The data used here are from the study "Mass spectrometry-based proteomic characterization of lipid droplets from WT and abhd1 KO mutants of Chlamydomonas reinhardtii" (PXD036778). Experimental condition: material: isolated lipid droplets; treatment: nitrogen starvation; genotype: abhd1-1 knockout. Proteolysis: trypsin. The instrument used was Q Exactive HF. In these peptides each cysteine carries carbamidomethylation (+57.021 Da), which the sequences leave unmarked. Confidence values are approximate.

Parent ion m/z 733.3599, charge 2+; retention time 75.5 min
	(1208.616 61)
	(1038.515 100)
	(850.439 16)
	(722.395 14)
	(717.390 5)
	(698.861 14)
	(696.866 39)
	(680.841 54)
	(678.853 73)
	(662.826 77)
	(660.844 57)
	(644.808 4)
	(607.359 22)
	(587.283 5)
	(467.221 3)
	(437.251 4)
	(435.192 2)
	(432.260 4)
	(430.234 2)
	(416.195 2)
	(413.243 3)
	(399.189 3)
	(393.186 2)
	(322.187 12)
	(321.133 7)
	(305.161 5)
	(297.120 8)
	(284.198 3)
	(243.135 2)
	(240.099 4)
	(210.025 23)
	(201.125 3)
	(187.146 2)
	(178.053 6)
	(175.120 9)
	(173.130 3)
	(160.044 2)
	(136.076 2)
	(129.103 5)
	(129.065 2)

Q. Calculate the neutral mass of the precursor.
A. 1464.705 Da [(m/z − 1.00728) × 2].

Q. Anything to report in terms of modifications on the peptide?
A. No, nothing to report.

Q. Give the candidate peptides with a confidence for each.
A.
* EQGLGMQDAVYVR (99%)

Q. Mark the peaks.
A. 136.076 is immonium Y, 175.120 is y1, 240.099 is b2-H2O, 297.120 is b3-H2O, 437.251 is y3, 467.221 is b5-H2O, 607.359 is y5, 722.395 is y6, 850.439 is y7, 1038.515 is y9, 1208.616 is y11

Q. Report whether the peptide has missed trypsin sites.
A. No, none.